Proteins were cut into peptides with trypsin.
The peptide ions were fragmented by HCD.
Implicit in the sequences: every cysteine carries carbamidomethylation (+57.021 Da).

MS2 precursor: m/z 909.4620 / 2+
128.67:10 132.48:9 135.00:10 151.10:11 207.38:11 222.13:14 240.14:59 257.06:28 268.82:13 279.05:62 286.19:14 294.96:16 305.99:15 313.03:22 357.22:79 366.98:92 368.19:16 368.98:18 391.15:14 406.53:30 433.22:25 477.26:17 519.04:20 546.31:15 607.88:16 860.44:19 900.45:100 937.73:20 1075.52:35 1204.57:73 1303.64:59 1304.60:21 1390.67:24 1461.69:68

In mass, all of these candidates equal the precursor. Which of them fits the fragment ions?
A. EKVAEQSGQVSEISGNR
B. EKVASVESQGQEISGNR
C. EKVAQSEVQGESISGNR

It's B: EKVASVESQGQEISGNR. Match counts for b and y ions: 5 for A, 9 for B and 5 for C.

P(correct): 0.99
Annotated peaks: b2-H2O at 240.14, b3 at 357.22, y4 at 433.22, y5 at 546.31, y8 at 860.44, precursor-H2O++ at 900.45, y10 at 1075.52, y11 at 1204.57, y12 at 1303.64, y13 at 1390.67, y14 at 1461.69